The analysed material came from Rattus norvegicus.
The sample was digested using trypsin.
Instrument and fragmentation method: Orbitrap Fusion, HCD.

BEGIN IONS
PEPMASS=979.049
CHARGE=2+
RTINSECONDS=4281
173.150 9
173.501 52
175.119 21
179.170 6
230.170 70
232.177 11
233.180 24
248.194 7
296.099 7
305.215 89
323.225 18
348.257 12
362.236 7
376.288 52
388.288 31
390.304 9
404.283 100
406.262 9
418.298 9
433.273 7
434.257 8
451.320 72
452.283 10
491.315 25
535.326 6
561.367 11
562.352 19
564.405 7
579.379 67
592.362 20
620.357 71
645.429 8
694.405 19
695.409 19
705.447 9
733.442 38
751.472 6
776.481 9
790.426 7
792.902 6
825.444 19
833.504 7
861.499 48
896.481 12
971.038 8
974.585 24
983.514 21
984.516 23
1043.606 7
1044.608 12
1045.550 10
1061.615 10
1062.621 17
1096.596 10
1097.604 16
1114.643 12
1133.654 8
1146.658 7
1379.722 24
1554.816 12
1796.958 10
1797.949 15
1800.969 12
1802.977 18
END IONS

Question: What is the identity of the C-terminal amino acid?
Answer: Lysine, symbol K.

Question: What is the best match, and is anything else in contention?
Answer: [TMTpro]-VSELQLSAMDQK[TMTpro]
Estimated confidence: 99%
Other candidates: n/a

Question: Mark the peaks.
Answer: 404.283 -> b1 | 305.215 -> tag ion | 451.320 -> y1 | 620.357 -> b3 | 579.379 -> y2 | 376.288 -> a1 | 861.499 -> b5 | 733.442 -> b4 | 491.315 -> b2 | 974.585 -> b6 | 984.516 -> y6+i | 983.514 -> y6 | 592.362 -> a3 | 825.444 -> y4 | 562.352 -> y2-NH3 | 694.405 -> y3 | 896.481 -> y5 | 1114.643 -> b8-H2O | 561.367 -> y2-H2O | 1061.615 -> b7 | 1096.596 -> y7 | 705.447 -> a4 | 1043.606 -> b7-H2O | 833.504 -> a5

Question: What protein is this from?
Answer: Mitotic arrest deficient 1 like 1 (Mad1l1, A0A8I6A596), residues 215 to 226; number of other genes with the same peptide: 1.

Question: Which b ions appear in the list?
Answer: b1, b2, b3, b4, b5, b6 and b7.

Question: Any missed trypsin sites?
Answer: Zero.

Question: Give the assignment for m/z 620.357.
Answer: Ion b3 is the peak at m/z 620.357: the first 3 residues (VSE), charge 1+.